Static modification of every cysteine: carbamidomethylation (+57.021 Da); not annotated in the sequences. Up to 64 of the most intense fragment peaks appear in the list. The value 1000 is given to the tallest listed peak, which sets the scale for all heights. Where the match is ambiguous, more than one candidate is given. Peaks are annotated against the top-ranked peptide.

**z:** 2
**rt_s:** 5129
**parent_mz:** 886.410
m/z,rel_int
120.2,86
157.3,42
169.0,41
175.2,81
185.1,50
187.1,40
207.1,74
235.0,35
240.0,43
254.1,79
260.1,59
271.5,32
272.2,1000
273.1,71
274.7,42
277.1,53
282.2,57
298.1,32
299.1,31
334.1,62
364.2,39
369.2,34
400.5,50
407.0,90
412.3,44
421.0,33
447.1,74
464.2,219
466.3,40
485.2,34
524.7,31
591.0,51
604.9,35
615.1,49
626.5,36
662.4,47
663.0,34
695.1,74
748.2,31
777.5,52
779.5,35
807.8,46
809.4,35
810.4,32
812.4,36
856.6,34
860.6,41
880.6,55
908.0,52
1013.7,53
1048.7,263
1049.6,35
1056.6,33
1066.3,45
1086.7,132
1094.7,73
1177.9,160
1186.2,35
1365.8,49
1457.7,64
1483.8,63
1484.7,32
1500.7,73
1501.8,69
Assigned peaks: 175.2 (y1 +R) | 272.2 (y2 +P) | 662.4 (y5 +FKD) | 809.4 (y6 +F) | 880.6 (y7 +A) | 1048.7 (y9 +PA) | 1177.9 (y10 +E) | 1365.8 (y12 +GM) | 407.0 (b3 +[Carbamyl]-SFE) | 464.2 (b4 +G) | 1500.7 (b13) | 157.3 (y1-H2O) | 254.1 (y2-H2O) | 369.2 (y3-H2O) | 260.1 (b2-H2O) | 1483.8 (b13-NH3) | 120.2 (immonium F) | 1049.6 (y9 iso1) | 1484.7 (b13-NH3 iso1) | 1501.8 (b13 iso1)
Interpretation: [Carbamyl]-SFEGMEPAAFFKDPR - 0.90
PTMs: carbamylation on the N-terminus; Elemental formula: C80H114N20O24S; Backbone bonds with an ion: 9 of 14

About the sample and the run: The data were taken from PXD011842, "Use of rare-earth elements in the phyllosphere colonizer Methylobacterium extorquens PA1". This one is from Methylorubrum extorquens PA1. The enzyme used for digestion was trypsin. Setup: Orbitrap Fusion, HCD. Expect fragment mass errors of up to 0.5 m/z.